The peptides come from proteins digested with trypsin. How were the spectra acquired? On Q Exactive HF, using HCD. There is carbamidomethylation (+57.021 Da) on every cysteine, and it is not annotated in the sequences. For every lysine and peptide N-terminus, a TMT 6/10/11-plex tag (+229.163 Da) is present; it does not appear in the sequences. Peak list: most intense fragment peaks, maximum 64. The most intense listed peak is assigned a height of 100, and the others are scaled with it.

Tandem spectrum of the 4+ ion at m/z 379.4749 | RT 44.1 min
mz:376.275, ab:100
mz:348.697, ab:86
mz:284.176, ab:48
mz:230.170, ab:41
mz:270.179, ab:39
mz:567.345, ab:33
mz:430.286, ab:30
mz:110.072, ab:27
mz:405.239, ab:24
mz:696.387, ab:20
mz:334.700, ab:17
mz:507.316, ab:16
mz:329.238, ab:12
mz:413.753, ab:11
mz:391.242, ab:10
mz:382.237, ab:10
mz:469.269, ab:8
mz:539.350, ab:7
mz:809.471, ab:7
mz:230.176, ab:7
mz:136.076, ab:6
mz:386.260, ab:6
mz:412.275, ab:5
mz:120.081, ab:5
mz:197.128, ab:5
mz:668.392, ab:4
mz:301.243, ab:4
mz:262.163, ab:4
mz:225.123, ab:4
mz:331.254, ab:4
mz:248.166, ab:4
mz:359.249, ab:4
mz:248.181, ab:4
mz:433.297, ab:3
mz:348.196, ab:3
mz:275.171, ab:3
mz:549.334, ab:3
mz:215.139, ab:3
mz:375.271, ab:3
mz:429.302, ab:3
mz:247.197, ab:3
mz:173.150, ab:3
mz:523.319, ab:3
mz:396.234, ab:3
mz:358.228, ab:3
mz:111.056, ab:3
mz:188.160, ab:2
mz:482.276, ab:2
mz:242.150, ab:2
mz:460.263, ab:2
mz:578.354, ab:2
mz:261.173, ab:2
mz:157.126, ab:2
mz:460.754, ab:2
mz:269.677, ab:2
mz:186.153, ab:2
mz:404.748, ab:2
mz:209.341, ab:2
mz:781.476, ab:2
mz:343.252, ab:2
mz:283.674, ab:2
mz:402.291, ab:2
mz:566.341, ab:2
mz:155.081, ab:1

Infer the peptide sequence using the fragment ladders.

Since the precursor at m/z 379.4749 has charge 4+, its neutral mass is 1513.870 Da.

Stepping through the y ions from the C-terminus, beginning from water plus a proton (19.018):
y1 376.275: +357.257 = K(+229.16)
y2 507.316: +131.041 = M
y3 578.354: +71.038 = A
Gap from the last y ion to MH+: 936.52 = residues not identified by this step

b series, reading in from the N-terminus, initial value a proton (1.007):
b1 329.238: +328.231 = V with the terminal +229.16
b2 430.286: +101.048 = T
b3 567.345: +137.059 = H
b4 696.387: +129.042 = E
b5 809.471: +113.084 = L/I

Across the two ladders, b 809.471 to the complement of y 578.354: 128.06 = Q

The matching peptide is VTHELQAMK; 1513.869 Da is its calculated mass. These steps cannot tell L from I.

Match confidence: 99%
Fragment ions: 110.072 imm(H); 230.170 intact tag; 242.150 internal LQ; 275.171 b(3)-H2O^2; 284.176 b(3)^2; 301.243 a(1); 329.238 b(1); 348.697 b(4)^2; 359.249 y(1)-NH3; 376.275 y(1); 396.234 b(5)-H2O^2; 402.291 a(2); 405.239 b(5)^2; 412.275 b(2)-H2O; 430.286 b(2); 460.263 b(6)-H2O^2; 460.754 b(6)-NH3^2; 469.269 b(6)^2; 507.316 y(2); 539.350 a(3); 549.334 b(3)-H2O; 567.345 b(3); 578.354 y(3); 668.392 a(4); 696.387 b(4); 781.476 a(5); 809.471 b(5)